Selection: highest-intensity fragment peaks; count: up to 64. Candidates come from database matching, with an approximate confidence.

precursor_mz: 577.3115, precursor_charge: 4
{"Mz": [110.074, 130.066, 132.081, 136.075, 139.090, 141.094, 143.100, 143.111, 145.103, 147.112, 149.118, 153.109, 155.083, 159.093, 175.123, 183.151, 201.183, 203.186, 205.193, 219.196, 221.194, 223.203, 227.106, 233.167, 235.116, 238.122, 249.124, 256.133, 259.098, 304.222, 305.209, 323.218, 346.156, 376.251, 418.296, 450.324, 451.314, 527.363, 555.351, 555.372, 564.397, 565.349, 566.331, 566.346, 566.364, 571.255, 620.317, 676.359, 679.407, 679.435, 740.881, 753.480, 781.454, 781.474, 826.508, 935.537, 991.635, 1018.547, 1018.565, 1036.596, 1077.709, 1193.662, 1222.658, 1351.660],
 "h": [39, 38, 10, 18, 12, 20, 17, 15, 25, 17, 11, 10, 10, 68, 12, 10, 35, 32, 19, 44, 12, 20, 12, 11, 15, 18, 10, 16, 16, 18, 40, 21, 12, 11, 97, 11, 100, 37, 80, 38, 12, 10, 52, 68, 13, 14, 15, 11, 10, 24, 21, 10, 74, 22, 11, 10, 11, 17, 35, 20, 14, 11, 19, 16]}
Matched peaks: y1 451.314; y2 566.346; y3 679.435; y4 826.508; b1 418.296; b2 555.351; b4 781.454; b6 935.537; b8 1222.658; b9^2+ 676.359; b10^2+ 740.881; b7-H2O 1018.565; a2 527.363; PG internal 155.083; PE internal 227.106; PGTWE internal 571.255; imm(H) 110.074; imm(W) 159.093
Candidate: [+304.2054]-LHPEPGTWEEFLDK[+304.2054] (prob. 99%)
Formula: C93[13C]14H160N24[15N]2O30; Cleavages seen: 10 of 13; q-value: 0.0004; From protein: Sulfotransferase (LOC101086557, A0ABI7X3L8); Location: 148-161; Neutral mass: 2305.217 Da; Stretches of unproven order: P3-E4, P5-G6, T7-W8

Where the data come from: Source species: Felis catus. The sample: time: 7 days post-infection. The protease used was trypsin. The data come from TripleTOF 5600.